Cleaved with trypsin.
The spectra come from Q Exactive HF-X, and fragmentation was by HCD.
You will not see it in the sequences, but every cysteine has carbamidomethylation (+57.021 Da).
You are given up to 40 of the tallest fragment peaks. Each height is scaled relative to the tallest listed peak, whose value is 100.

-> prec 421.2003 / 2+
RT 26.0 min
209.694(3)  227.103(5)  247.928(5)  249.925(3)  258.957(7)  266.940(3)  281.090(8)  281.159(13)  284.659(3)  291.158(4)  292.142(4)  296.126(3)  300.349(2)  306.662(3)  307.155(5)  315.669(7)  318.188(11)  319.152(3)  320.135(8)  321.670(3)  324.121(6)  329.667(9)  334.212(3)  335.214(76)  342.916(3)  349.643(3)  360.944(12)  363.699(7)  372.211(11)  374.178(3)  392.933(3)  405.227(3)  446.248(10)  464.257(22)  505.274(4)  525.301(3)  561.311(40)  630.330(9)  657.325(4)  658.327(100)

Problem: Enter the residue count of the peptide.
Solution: It has 7 residues.

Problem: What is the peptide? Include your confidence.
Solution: LS(ph)PEPGR(+6)
Posterior probability: 99%

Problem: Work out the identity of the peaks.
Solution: internal PE (227.103) | b2 (281.090) | y5++ (281.159) | y6-H3PO4++ (315.669) | y3-NH3 (318.188) | y3 (335.214) | precursor-H3PO4++ (372.211) | y4-H2O (446.248) | y4 (464.257) | y5 (561.311) | y6-H3PO4 (630.330)

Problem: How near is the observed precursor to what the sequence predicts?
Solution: m/z (calc) = 421.1992; error = +2.7 ppm.